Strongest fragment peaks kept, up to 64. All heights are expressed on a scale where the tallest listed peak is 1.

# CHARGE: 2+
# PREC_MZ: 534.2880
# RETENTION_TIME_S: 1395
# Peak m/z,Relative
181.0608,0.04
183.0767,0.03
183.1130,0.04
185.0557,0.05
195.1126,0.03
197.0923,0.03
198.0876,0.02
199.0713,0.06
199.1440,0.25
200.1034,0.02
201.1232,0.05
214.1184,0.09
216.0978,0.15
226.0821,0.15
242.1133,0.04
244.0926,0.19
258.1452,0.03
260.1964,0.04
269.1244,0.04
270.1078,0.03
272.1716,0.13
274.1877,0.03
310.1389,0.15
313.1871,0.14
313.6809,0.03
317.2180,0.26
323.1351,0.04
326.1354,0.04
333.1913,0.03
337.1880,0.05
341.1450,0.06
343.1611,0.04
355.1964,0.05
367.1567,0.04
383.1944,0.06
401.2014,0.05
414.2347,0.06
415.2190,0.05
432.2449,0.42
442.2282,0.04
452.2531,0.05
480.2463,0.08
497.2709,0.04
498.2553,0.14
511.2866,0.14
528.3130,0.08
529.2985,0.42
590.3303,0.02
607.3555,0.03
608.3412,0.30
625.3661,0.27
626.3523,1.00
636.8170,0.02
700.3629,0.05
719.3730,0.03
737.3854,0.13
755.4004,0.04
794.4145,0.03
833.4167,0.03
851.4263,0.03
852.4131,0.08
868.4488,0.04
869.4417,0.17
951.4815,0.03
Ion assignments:
260.20: y2 +LK
317.22: y3 +G
432.24: y4 +N(deam)
529.30: y5 +P
626.35: y6 +P
313.68: y6²⁺
755.40: y7 +E
869.44: y8 +N
199.14: b2 +VV
313.19: b3 +N
442.23: b4 +E
414.23: y4-H2O
415.22: y4-NH3
737.39: y7-H2O
851.43: y8-H2O
852.41: y8-NH3
951.48: y9-NH3
195.11: int PP
214.12: int VN
216.10: int NE-CO
226.08: int NE-H2O
244.09: int NE
270.11: int PN(deam)G
310.14: int PPN(deam)
323.14: int NEP-H2O
341.15: int NEP
343.16: int VNE
383.19: int PN(deam)GL
480.25: int PPN(deam)GL
Plausible peptides:
  VVNEPPN(deam)GLK: 95%
Modified residues: deamidation on N7; Molecular formula: C47H78N12O16; Theoretical neutral mass: 1066.5659 Da; Cleavages seen: 7 of 9; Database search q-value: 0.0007; Source protein: Dynein heavy chain (LMXM_33_3880, E9B5I1); Stretches of unproven order: L9-K10

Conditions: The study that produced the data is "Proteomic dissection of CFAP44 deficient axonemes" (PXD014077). The sample was sourced from Leishmania mexicana MHOM/GT/2001/U1103. Sample conditions: strain: MHOM/GT/2001/U1103 Cas9 T7; material: flagellar skeletons (axonemes) of promastigotes; genotype: parental (Cas9 T7); extract: detergent- and salt-insoluble flagellar skeleton fraction. The protease here was trypsin. Spectra from Q Exactive, fragmentation method HCD.